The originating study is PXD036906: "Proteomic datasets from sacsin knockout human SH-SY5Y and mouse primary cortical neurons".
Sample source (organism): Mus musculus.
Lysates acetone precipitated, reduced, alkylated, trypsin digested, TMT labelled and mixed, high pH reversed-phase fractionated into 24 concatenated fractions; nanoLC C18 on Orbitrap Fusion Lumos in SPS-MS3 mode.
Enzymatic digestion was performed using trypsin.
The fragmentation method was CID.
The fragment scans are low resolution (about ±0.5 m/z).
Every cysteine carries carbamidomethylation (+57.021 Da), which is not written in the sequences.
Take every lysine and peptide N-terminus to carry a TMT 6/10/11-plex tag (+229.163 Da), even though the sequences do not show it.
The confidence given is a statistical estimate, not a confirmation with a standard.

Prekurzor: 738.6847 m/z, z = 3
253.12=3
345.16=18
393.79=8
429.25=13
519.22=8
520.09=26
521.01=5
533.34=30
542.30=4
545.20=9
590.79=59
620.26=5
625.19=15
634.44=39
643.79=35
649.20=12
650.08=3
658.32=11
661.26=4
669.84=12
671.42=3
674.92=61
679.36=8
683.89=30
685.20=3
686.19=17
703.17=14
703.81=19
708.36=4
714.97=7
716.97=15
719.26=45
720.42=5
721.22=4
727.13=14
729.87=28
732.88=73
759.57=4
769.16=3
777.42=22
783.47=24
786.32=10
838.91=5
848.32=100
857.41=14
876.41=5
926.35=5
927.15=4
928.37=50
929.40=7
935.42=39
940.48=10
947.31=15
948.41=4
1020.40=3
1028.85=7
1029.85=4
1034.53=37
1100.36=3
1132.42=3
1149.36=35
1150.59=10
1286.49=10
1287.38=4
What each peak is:
520.09,y4
649.20,y5 +E
777.42,y6 +Q
848.32,y7 +A
947.31,y8 +V
1034.53,y9 +S
1149.36,y10 +D
1286.49,y11 +H
643.79,y11(2+)
679.36,y12(2+) +A
714.97,y13(2+) +A
935.42,y17(2+)
345.16,b1 +N[Deamidated]
545.20,b3 +EA
658.32,b4 +I
786.32,b5 +Q
857.41,b6 +A
928.37,b7 +A
533.34,b8(2+) +H
590.79,b9(2+) +D
634.44,b10(2+) +S
683.89,b11(2+) +V
719.26,b12(2+) +A
783.47,b13(2+) +Q
876.41,b15(2+) +EG
940.48,b16(2+) +Q
1020.40,b17(2+) +C
1132.42,y10-17
926.35,y17-18(2+)
625.19,b10-18(2+)
674.92,b11-18(2+)
838.91,b14-18(2+)
732.88,p-18(3+)
521.01,y4 iso1
650.08,y5 iso1
948.41,y8 iso1
1287.38,y11 iso1
Candidates, best first:
1) N[Deamidated]EAIQAAHDSVAQEGQCR (confidence 0.99)
Elemental formula: C86[13C]4H145N28[15N]O34S; Calculated monoisotopic mass: 2213.0334 Da; Share of listed intensity explained: 80%; Cleavages seen: 16 of 17; Organism: Mus musculus; Order not fixed by the main ion series: E2-A3